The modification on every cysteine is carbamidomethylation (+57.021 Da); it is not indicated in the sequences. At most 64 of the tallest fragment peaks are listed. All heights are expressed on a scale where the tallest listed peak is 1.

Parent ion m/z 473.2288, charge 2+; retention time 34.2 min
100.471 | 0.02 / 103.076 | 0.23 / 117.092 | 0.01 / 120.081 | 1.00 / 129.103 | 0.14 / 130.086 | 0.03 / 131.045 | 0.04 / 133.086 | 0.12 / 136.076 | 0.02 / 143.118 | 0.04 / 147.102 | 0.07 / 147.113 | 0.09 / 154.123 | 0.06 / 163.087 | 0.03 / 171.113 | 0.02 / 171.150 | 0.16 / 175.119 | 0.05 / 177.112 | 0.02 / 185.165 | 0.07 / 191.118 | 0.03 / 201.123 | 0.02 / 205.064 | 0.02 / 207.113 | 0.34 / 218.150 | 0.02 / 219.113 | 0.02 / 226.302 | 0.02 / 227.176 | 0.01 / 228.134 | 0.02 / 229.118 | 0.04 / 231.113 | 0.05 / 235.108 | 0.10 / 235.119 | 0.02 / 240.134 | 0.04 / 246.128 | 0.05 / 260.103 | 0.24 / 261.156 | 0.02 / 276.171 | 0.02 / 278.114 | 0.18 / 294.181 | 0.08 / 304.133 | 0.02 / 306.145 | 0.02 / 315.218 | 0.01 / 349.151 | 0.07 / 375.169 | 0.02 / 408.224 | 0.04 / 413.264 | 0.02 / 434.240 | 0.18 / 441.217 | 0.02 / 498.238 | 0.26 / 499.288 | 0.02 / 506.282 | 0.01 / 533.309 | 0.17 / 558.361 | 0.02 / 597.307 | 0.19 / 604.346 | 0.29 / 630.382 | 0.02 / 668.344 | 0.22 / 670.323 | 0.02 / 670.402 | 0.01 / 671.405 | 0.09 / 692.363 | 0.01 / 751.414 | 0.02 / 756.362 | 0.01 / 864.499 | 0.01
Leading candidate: [Carbamyl]-SFAVGM[Oxidation]FK
Match confidence: probable
Competing matches: nothing close
Monoisotopic mass: 944.4426 Da
Precursor error: +0.5 ppm
Explained intensity: 64%
Backbone bonds with an ion: 7 of 7
From protein: Very long-chain specific acyl-CoA dehydrogenase, mitochondrial (Acadvl, P50544)
Organism: Mus musculus
Precursor neutral mass: 944.443 Da
Assignments: 120.081 = F immonium, 129.103 = y1-H2O, 130.086 = y1-NH3, 131.045 = b1, 143.118 = int. AV-CO, 147.113 = y1, 171.113 = int. AV, 191.118 = int. FA-CO, 205.064 = int. GM[Oxidation], 219.113 = int. FA, 228.134 = int. AVG, 260.103 = b2-H2O, 276.171 = y2-H2O, 278.114 = b2, 294.181 = y2, 304.133 = int. VGM[Oxidation], 349.151 = b3, 375.169 = int. AVGM[Oxidation], 434.240 = y4-CH4SO, 441.217 = y3, 498.238 = y4, 533.309 = y5-CH4SO, 597.307 = y5, 604.346 = y6-CH4SO, 668.344 = y6, 751.414 = y7-CH4SO

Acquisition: The sample comes from Mus musculus. Sample details: strain: NIH3T3; material: cell lysate; extract: biotinylated 20(S)-hydroxycholesterol probe pulldown. Digestion of the proteins employed trypsin. These are HCD spectra.